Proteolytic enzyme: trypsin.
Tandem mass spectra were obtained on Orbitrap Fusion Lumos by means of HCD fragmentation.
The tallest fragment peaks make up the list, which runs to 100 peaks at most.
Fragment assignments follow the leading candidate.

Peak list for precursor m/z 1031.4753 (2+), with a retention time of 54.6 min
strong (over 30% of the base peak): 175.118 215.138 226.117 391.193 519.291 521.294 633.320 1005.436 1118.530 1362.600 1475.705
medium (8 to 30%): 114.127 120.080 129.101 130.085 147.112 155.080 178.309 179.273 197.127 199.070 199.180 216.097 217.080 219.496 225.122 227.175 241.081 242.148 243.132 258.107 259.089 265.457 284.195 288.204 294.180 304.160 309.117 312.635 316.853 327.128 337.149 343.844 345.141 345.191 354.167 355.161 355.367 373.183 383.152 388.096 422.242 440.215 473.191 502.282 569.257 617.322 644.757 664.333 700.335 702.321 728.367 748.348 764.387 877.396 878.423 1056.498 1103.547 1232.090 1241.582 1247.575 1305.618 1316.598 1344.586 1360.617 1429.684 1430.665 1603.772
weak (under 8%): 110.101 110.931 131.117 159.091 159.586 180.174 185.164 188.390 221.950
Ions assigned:
175.118,y1 +R
304.160,y2 +E
391.193,y3 +S
633.320,y5 +LE
748.348,y6 +D
877.396,y7 +E
1005.436,y8 +Q
1118.530,y9 +L
1247.575,y10 +E
1362.600,y11 +S[Formyl]
1475.705,y12 +I
1603.772,y13 +Q
243.132,b2 +EL
373.183,y3-18
1344.586,y11-18
225.122,b2-18
354.167,b3-18
569.257,b5-18
215.138,a2
327.128,int ESQ-18
345.141,int ESQ
Best match: ELESQIS[Formyl]ELQEDLESER - 0.90
Modified residues: formylation on S7; Theoretical neutral mass: 2060.9386 Da; Mass error: -1.2 ppm; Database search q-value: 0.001; Neutral mass: 2060.936 Da